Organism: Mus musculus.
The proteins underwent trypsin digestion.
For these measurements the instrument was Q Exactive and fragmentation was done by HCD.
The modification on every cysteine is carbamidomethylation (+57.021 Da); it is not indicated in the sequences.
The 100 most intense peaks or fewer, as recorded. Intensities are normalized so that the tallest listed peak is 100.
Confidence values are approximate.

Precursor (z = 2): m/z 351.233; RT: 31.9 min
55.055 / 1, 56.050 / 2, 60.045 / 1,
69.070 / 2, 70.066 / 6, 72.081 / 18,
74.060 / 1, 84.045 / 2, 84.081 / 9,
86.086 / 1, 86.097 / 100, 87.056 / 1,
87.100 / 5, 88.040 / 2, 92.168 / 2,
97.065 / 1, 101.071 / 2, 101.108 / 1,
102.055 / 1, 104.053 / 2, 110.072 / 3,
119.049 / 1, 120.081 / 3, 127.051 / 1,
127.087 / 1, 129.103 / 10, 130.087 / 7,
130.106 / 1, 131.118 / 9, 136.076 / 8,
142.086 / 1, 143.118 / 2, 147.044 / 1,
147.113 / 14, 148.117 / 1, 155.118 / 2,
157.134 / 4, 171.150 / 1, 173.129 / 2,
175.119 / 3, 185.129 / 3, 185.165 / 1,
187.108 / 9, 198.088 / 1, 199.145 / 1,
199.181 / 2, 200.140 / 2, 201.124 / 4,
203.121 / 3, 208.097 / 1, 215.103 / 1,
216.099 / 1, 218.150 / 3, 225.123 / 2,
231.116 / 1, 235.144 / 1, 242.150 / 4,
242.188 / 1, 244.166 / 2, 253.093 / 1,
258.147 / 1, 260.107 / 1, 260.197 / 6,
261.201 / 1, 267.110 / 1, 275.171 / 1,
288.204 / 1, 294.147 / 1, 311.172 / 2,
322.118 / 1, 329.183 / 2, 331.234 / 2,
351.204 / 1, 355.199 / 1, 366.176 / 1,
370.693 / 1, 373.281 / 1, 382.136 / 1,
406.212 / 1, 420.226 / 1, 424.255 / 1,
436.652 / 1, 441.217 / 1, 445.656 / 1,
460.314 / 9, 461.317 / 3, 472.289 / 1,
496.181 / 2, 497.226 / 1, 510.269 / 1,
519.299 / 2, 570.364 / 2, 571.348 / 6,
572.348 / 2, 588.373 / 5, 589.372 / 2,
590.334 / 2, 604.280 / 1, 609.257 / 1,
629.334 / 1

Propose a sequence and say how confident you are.
IAGSIIK (confidence 98%)

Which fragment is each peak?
[(60.045, "immonium S"), (84.081, "immonium K-17"), (86.097, "immonium L/I"), (87.100, "immonium L/I M+1"), (101.108, "immonium K"), (129.103, "y1-18"), (130.087, "y1-17"), (130.106, "y1-18 M+1"), (147.113, "y1"), (148.117, "y1 M+1"), (157.134, "a2"), (173.129, "int(SI-28)"), (185.129, "b2"), (198.088, "int(AGS-18)"), (201.124, "int(SI)"), (216.099, "int(AGS)"), (242.150, "b3"), (242.188, "y2-18"), (258.147, "int(GSI)"), (260.197, "y2"), (261.201, "y2 M+1"), (311.172, "b4-18"), (329.183, "b4"), (373.281, "y3"), (424.255, "b5-18"), (460.314, "y4"), (461.317, "y4 M+1"), (570.364, "y6-18"), (571.348, "y6-17"), (572.348, "y6-17 M+1"), (588.373, "y6"), (589.372, "y6 M+1")]